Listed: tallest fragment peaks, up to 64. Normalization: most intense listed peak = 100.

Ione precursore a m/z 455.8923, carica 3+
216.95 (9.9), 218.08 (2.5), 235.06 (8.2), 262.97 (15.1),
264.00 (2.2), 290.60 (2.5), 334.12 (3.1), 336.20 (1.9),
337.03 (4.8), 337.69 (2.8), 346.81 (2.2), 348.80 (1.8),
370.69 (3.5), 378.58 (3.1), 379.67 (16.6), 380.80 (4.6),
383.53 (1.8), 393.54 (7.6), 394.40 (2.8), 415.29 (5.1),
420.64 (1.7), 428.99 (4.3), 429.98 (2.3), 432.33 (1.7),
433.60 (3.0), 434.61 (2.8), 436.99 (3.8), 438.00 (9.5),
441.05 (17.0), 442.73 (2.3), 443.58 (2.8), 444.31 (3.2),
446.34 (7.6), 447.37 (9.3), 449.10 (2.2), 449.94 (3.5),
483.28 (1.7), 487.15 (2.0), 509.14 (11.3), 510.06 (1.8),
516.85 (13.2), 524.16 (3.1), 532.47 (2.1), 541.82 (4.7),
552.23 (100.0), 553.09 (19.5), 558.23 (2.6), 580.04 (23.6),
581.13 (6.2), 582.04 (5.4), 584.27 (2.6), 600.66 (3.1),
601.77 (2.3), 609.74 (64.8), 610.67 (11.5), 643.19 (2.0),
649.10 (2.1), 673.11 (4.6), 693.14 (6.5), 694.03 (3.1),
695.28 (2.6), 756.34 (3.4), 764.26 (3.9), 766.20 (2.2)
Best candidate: FDAMHAIAGAYAK
Match probability: 99%
Lower-ranked matches: none in contention
Mods: none; Monoisotopic mass: 1364.6547 Da; Precursor mass error: +0.3 ppm; Explained intensity: 53%; Bond coverage: 7 of 12; Protein's organism: Ceratopteris richardii
Fragment matches: 509.14 (y5), 580.04 (y6), 693.14 (y7), 764.26 (y8), 516.85 (y10 2+), 552.23 (y11 2+), 609.74 (y12 2+), 262.97 (b2), 673.11 (b6), 235.06 (a2), 510.06 (y5 iso1), 581.13 (y6 iso1), 694.03 (y7 iso1)

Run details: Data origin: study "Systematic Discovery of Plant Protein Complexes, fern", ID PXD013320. Sample organism: Ceratopteris richardii. Native protein complexes of fern (Ceratopteris richardii) frond extract were separated by size exclusion chromatography to profile co-fractionating proteins. Runs are consecutive fractions of a single separation, with no treatment comparison. The sample: run type: fraction series; material: frond extract; extract: native extract, size exclusion chromatography. Cleaved with trypsin. Analysis was carried out on Orbitrap Fusion. Expect fragment mass errors of up to 0.5 m/z.